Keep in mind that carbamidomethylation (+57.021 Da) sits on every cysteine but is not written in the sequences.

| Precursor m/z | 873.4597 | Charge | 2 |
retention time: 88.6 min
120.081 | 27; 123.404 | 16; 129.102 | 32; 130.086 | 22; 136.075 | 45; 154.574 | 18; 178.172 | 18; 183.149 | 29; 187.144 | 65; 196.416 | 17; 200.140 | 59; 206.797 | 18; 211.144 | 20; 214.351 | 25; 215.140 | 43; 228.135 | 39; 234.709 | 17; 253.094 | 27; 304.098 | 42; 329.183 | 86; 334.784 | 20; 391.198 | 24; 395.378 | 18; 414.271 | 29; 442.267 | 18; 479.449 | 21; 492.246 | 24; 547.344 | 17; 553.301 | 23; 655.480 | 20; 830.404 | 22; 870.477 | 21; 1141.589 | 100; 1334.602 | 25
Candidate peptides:
1. TINLYPLTNYTFGTK - probable, 90%
Modified residues: none
Calculated mass: 1744.9036 Da
Protein match: Cleavage and polyadenylation specificity factor subunit 5 (NUDT21, O43809)
Protein's organism: Homo sapiens
Precursor neutral mass: 1744.905 Da
Fragment assignments: [(553.301, "y5"), (830.404, "y7"), (1141.589, "y10"), (215.140, "b2"), (329.183, "b3"), (442.267, "b4"), (129.102, "y1-H2O"), (130.086, "y1-NH3"), (187.144, "a2"), (414.271, "a4"), (183.149, "PL-CO internal"), (200.140, "IN-CO internal"), (211.144, "PL internal"), (228.135, "IN internal"), (391.198, "NLY internal"), (492.246, "LTNY internal"), (120.081, "F immonium"), (136.075, "Y immonium")]

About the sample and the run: Biological source: Homo sapiens. Conditions of this sample: strain: SGBS; material: differentiating adipocytes (cells); treatment: adipogenic differentiation; extract: acetyl-lysine immunoaffinity enriched peptides. Proteolytic enzyme: trypsin. Spectra from Q Exactive HF.